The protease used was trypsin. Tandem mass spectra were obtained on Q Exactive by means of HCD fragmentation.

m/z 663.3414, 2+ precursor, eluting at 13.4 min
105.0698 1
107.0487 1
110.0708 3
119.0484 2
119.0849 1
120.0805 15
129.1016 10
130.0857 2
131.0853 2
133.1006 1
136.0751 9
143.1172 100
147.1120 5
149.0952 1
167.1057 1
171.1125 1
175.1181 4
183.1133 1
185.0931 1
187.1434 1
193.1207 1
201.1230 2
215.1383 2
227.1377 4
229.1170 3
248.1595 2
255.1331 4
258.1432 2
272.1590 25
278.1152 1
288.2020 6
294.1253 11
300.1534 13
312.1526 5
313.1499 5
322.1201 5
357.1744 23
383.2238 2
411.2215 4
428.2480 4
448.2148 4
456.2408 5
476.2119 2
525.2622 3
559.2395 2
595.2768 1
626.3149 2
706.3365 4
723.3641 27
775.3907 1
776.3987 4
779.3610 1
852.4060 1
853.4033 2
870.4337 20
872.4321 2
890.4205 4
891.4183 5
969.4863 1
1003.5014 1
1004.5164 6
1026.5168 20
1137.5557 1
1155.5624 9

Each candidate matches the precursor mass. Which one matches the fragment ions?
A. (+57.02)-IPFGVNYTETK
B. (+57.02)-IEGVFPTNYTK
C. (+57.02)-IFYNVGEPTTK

Result: B, (+57.02)-IEGVFPTNYTK.

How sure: high, 85%
Fragment ions:
imm. F 120.0805
y1-H2O+ 129.1016
y1-NH3+ 130.0857
imm. Y 136.0751
a1+ 143.1172
y1+ 147.1120
b1+ 171.1125
y2+ 248.1595
a2+ 272.1590
b2+ 300.1534
internal PTN 313.1499
b3+ 357.1744
y3+ 411.2215
a4+ 428.2480
b4+ 456.2408
internal PTNY 476.2119
y4+ 525.2622
y5+ 626.3149
y6-NH3+ 706.3365
y6+ 723.3641
y7-NH3+ 853.4033
y7+ 870.4337
y8+ 969.4863
y9+ 1026.5168
y10-H2O+ 1137.5557
y10+ 1155.5624